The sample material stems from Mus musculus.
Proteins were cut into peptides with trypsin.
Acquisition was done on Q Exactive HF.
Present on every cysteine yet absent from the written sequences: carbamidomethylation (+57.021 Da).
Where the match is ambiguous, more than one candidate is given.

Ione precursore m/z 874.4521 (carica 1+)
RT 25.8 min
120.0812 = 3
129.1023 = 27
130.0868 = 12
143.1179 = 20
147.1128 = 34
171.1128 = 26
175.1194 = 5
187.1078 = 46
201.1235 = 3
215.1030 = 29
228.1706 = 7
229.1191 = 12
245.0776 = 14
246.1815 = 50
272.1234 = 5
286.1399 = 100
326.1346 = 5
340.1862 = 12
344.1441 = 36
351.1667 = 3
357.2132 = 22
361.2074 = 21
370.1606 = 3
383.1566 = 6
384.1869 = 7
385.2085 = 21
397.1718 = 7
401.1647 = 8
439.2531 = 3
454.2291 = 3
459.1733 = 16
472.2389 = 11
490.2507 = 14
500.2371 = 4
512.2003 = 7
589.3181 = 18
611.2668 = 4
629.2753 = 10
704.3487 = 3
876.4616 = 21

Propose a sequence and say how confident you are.
1. GLDVEDVK 0.99

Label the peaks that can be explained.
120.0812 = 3 [?]
129.1023 = 27 [y1-H2O]
130.0868 = 12 [?]
143.1179 = 20 [a2]
147.1128 = 34 [y1]
171.1128 = 26 [b2]
175.1194 = 5 [?]
187.1078 = 46 [internal DV-CO]
201.1235 = 3 [internal LD-CO]
215.1030 = 29 [internal DV]
228.1706 = 7 [y2-H2O]
229.1191 = 12 [internal LD]
245.0776 = 14 [internal ED]
246.1815 = 50 [y2]
272.1234 = 5 [?]
286.1399 = 100 [b3]
326.1346 = 5 [internal DVE-H2O]
340.1862 = 12 [?]
344.1441 = 36 [internal DVE]
351.1667 = 3 [?]
357.2132 = 22 [a4]
361.2074 = 21 [y3]
370.1606 = 3 [?]
383.1566 = 6 [?]
384.1869 = 7 [?]
385.2085 = 21 [b4]
397.1718 = 7 [?]
401.1647 = 8 [?]
439.2531 = 3 [?]
454.2291 = 3 [?]
459.1733 = 16 [internal DVED]
472.2389 = 11 [y4-H2O]
490.2507 = 14 [y4]
500.2371 = 4 [?]
512.2003 = 7 [?]
589.3181 = 18 [y5]
611.2668 = 4 [b6-H2O]
629.2753 = 10 [b6]
704.3487 = 3 [y6]
876.4616 = 21 [?]

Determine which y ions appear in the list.
y1, y2, y3, y4, y5 and y6.

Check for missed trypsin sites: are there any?
No, none.